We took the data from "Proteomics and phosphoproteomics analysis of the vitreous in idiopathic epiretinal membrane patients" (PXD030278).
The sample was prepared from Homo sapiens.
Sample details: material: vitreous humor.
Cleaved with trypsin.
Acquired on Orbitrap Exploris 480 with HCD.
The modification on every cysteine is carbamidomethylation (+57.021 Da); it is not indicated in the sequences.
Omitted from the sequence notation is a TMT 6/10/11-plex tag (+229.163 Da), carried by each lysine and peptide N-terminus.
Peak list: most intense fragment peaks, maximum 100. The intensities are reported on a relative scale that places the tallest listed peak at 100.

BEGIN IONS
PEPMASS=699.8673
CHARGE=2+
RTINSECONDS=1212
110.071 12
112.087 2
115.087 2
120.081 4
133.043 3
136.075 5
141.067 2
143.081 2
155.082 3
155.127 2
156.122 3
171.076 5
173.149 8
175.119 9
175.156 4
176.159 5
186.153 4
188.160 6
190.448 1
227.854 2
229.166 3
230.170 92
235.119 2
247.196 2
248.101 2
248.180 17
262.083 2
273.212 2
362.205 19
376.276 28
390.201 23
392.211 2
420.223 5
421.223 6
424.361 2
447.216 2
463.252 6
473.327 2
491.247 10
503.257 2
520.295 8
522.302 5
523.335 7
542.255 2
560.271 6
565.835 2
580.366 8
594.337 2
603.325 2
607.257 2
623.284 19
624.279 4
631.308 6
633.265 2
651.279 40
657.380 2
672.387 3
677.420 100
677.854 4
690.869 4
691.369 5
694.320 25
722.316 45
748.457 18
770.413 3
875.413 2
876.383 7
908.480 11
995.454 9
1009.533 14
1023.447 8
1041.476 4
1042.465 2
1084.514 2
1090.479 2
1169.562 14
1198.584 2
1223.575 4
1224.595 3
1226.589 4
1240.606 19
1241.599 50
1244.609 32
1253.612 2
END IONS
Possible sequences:
  CTCAPGFK (confidence 99%)
Mods: only the fixed ones | Error: -0.1 ppm | Bonds covered: 7 of 7 | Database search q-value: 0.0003 | Taxon: Homo sapiens | Measured neutral mass: 1397.720 Da | Order not shown by the fragments: none
Matched peaks: 376.276 y1; 580.366 y3; 677.420 y4; 748.457 y5; 908.480 y6; 1009.533 y7; 390.201 b1; 491.247 b2; 651.279 b3; 722.316 b4; 876.383 b6; 633.265 b3-H2O; 362.205 a1; 463.252 a2; 623.284 a3; 694.320 a4; 690.869 precursor-H2O++; 155.082 internal PG; 262.083 internal TC; 120.081 imm. F; 133.043 imm. C(cam); 230.170 whole tag; 691.369 precursor-H2O++ isotope